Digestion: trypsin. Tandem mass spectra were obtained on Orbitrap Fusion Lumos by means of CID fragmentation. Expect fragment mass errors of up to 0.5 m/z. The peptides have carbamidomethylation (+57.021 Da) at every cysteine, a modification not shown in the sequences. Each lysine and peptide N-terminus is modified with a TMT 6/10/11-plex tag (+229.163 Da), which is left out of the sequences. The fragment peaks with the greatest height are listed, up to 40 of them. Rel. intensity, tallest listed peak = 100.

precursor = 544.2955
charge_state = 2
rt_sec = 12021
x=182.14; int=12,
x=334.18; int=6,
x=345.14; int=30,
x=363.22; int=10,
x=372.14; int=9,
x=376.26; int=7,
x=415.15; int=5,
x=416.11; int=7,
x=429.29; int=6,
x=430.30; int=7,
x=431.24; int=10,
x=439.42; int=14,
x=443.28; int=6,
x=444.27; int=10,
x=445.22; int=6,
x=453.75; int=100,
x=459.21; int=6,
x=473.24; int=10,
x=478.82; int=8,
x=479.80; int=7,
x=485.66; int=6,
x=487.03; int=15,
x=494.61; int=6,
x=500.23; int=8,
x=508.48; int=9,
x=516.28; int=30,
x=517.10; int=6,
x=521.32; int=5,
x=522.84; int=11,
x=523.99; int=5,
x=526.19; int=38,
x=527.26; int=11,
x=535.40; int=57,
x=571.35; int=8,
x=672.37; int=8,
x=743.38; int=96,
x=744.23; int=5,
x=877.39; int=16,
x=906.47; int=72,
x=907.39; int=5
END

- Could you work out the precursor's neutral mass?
  Result 1086.576 Da; calc: (m/z − 1.00728) × 2.

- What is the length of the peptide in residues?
  It contains 7 residues.

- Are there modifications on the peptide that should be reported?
  No modification to report.

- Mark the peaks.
  y1 +Y 182.14 | y3 +AY 416.11 | y6 +LLT 743.38 | b3 +DLL 571.35 | b4 +T 672.37 | b6 +AY 906.47 | a2 430.30 | y2 or b1 345.14 | prec-H2O(2+) 535.40 | y6 M+1 744.23 | b6 M+1 907.39

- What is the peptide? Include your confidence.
  DLLTAYY
Probability: 0.90

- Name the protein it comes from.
  Protein disulfide-isomerase A3 (Pdia3, P11598), residues 259 to 265.

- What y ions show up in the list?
  y1, y3 and y6.